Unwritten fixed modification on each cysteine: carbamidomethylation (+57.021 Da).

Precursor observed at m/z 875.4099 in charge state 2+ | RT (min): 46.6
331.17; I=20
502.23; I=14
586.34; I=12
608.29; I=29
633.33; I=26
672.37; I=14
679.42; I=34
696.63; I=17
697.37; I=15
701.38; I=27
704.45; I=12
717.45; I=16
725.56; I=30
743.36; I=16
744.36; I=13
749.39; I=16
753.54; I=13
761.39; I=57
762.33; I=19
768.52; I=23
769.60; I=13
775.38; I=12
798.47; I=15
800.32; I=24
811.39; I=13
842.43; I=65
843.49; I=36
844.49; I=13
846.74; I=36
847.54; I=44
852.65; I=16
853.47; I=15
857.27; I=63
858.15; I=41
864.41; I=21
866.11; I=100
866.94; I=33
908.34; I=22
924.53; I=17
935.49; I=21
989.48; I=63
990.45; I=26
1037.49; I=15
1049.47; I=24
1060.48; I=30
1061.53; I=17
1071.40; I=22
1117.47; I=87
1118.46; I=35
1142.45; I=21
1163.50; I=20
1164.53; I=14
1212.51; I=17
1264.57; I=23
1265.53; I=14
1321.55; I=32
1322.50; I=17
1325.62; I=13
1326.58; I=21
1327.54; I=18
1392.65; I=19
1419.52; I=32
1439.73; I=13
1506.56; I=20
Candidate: DLEAGFGAFYANYSPK 0.99
Chemical formula: C82H112N18O25
Error: +0.4 ppm
Matched intensity: 53%
Bond coverage: 11 of 15
Precursor neutral mass: 1748.805 Da
Fragment assignments:
866.11 parent-H2O++
1117.47 y10+
842.43 y7+
989.48 y8+
761.39 b8+ or y14++
843.49 y7+ isotope
1118.46 y10+ isotope
679.42 y6+
1321.55 y12+
1419.52 b13+
1060.48 y9+
608.29 y5+
990.45 y8+ isotope
633.33 b6+
1264.57 y11+
908.34 b9+
1071.40 b10+
1142.45 b11+
331.17 y3+
1506.56 b14+
1392.65 y13+
1322.50 y12+ isotope
1061.53 y9+ isotope
743.36 b8-H2O+
1265.53 y11+ isotope
672.37 b7-H2O+

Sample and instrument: Experimental condition: run type: standard; material: synthetic tryptic peptide pool. Run on Orbitrap Fusion ETD, fragmented with CID. Fragments were measured at unit resolution, so match them within 0.5 m/z. The sample consists of synthetic peptides.